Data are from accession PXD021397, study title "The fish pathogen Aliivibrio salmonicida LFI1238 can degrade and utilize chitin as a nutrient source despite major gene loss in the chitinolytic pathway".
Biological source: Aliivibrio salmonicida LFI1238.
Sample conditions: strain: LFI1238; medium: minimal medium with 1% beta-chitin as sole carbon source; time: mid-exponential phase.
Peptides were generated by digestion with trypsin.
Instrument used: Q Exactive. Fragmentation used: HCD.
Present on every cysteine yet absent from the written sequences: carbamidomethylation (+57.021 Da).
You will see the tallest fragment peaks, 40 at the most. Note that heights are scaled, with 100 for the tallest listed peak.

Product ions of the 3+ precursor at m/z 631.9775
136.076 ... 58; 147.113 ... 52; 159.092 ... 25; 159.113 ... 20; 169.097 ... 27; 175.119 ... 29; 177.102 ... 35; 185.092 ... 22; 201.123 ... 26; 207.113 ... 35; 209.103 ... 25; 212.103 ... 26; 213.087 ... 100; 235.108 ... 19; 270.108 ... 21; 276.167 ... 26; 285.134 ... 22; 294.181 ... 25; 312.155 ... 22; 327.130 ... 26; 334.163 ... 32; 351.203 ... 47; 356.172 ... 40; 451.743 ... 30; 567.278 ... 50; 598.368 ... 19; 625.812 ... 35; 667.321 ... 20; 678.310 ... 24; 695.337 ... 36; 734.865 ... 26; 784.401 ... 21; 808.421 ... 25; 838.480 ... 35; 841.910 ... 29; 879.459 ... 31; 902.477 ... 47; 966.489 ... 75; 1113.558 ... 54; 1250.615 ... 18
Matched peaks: 147.113 (y1) | 294.181 (y2) | 351.203 (y3) | 567.278 (y5) | 695.337 (y6) | 808.421 (y7) | 879.459 (y8) | 966.489 (y9) | 1113.558 (y10) | 1250.615 (y11) | 625.812 (y11^2) | 734.865 (y13^2) | 784.401 (y14^2) | 841.910 (y15^2) | 212.103 (b3) | 327.130 (b4) | 678.310 (y6-NH3) | 185.092 (int(PD-CO)) | 207.113 (int(FS-CO)) | 209.103 (int(AH)) | 213.087 (int(PD)) | 235.108 (int(FS)) | 270.108 (int(GPD)) | 285.134 (int(HF)) | 312.155 (int(PDV)) | 356.172 (int(FAH)) | 667.321 (int(PDVFAH))
Rank 1: GGPDVFAHFSAIQSEGFK
How sure: near certain, 99%
Elemental formula: C87H124N22O26 | Calculated mass: 1892.9057 Da | Precursor error: +2.6 ppm | Cleavages seen: 13 of 17 | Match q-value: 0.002 | Protein's organism: Aliivibrio salmonicida | Measured neutral mass: 1892.911 Da | Termini: one end was not made by the enzyme | Order not fixed by the main ion series: G1-P3, F6-A7, S14-E15